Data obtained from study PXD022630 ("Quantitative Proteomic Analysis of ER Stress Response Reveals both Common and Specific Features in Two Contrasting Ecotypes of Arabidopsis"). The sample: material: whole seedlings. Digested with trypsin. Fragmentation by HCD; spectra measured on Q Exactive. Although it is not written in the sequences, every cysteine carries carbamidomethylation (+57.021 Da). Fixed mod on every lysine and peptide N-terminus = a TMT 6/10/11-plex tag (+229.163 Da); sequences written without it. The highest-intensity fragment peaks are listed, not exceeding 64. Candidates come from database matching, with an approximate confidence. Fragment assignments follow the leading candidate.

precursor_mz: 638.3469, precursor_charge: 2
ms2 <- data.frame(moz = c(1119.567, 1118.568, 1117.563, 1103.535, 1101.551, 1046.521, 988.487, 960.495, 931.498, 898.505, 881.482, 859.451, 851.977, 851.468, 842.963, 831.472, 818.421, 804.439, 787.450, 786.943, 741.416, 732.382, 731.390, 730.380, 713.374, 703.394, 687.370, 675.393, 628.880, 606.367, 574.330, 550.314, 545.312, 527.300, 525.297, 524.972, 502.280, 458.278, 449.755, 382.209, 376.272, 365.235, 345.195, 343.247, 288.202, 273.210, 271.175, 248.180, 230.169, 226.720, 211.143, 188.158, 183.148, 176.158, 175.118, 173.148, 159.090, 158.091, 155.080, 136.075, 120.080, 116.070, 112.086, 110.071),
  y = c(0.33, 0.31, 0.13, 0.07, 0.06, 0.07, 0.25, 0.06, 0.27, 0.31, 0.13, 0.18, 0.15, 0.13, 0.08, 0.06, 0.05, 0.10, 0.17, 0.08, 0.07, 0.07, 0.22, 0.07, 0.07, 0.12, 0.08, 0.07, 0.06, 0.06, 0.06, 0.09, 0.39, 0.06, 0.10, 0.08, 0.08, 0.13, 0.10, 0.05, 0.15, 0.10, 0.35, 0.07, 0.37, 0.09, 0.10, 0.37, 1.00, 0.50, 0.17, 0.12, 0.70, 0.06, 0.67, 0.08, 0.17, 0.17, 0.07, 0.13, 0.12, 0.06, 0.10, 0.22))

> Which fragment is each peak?
- 175.118: y1
- 288.202: y2
- 818.421: y6
- 931.498: y7
- 345.195: b1
- 458.278: b2
- 545.312: b3
- 731.390: b4
- 859.451: b5
- 988.487: b6
- 158.091: y1-17
- 271.175: y2-17
- 527.300: b3-18
- 713.374: b4-18
- 703.394: a4
- 960.495: a6
- 112.086: imm. R-17
- 159.090: imm. W
- 230.169: cleaved tag
- 732.382: b4 13C

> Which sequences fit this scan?
DISWQELR
Conf.: 99%
Lower-ranked matches: -

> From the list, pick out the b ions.
b1, b2, b3, b4, b5 and b6.